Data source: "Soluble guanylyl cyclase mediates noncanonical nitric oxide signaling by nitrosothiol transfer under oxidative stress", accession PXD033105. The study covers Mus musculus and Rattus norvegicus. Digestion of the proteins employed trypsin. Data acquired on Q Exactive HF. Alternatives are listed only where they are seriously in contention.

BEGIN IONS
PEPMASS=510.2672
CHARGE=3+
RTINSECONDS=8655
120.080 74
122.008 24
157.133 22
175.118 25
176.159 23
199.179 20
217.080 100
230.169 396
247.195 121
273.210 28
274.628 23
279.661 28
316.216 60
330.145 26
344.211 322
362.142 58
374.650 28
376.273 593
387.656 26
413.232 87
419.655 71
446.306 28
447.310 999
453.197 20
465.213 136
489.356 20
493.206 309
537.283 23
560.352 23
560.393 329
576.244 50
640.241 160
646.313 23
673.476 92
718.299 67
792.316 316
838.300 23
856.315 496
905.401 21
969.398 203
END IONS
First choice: [+229.1629]-NC[+45.9877]M[+15.9949]TDLLAK[+229.1629]
Estimated probability: 99%
Modifications: a TMT 6/10/11-plex tag on the N-terminus, methylthio (MMTS) blocking on C2, oxidation on M3 and a TMT 6/10/11-plex tag on K9
Theoretical neutral mass: 1527.7865 Da
Backbone bonds with an ion: 7 of 8
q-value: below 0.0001
Neutral mass: 1527.780 Da
Residues whose order the peaks leave open: T4-D5
Marked peaks:
ion	m/z
TD internal	217.080
cleaved tag	230.169
a1	316.216
b1	344.211
y1	376.273
y2	447.310
a2	465.213
b2	493.206
y3	560.393
b3-CH4SO	576.244
b3	640.241
y4	673.476
b5-CH4SO	792.316
b5-H2O	838.300
b5	856.315
b6-CH4SO	905.401
b6	969.398